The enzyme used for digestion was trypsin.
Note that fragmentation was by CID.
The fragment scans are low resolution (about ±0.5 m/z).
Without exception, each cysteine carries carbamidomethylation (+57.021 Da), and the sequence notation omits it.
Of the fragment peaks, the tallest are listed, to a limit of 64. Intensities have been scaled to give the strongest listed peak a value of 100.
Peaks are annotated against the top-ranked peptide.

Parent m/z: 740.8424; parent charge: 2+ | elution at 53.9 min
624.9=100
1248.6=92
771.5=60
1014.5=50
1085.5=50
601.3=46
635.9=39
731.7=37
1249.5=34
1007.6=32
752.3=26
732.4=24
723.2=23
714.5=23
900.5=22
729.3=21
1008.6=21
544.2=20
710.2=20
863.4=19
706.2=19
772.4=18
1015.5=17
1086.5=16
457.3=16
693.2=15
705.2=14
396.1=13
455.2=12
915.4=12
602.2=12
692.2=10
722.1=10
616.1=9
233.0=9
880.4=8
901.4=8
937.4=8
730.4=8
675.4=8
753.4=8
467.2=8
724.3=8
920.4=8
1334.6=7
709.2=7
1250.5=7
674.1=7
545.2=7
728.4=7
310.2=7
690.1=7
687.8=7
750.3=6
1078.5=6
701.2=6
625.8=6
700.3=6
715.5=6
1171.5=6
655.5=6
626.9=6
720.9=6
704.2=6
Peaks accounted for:
233.0 b2+
310.2 y2+
396.1 b3+
457.3 y3+
467.2 b4+
544.2 y4+
545.2 y4+ iso1
601.3 y5+
602.2 y5+ iso1
624.9 y11++
692.2 b6-H2O+
693.2 b6-NH3+
710.2 b6+
714.5 y6+
715.5 y6+ iso1
731.7 prec-H2O++
750.3 b7-NH3+
771.5 y7+
772.4 y7+ iso1
863.4 b8-NH3+
880.4 b8+
900.5 y8+
901.4 y8+ iso1
920.4 b9-NH3+
937.4 b9+
1014.5 y9+
1015.5 y9+ iso1
1085.5 y10+
1086.5 y10+ iso1
1171.5 b11+
1248.6 y11+
1249.5 y11+ iso1
1334.6 b12+
Potential peptides:
- TMYANEGLGSFYK (confidence 0.99)
Modified residues: none | Monoisotopic mass: 1479.6704 Da | Cleavages seen: 11 of 12 | Neutral mass: 1479.670 Da | Order not shown by the fragments: T1-M2